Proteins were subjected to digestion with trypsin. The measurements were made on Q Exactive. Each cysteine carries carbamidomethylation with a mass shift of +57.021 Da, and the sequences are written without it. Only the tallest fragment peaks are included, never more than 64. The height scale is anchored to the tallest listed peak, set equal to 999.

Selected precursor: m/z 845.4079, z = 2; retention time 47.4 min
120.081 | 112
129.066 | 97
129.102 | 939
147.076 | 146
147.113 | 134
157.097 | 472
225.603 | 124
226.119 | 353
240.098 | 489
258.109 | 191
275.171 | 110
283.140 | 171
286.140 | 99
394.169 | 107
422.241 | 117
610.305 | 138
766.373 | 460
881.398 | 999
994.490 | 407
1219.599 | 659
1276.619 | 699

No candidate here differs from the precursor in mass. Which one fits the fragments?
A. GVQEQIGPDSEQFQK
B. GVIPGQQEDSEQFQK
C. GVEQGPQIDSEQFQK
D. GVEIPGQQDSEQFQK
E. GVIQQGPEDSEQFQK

C

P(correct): 99%
Annotated peaks: Imm-F = 120.081; a(2) = 129.102; y(1) = 147.113; b(2) = 157.097; int. PQ = 226.119; int. EQ-H2O = 240.098; int. EQ = 258.109; y(2) = 275.171; int. QGP = 283.140; b(3) = 286.140; y(3) = 422.241; y(10)(2+) = 610.305; y(6) = 766.373; y(7) = 881.398; y(8) = 994.490; y(10) = 1219.599; y(11) = 1276.619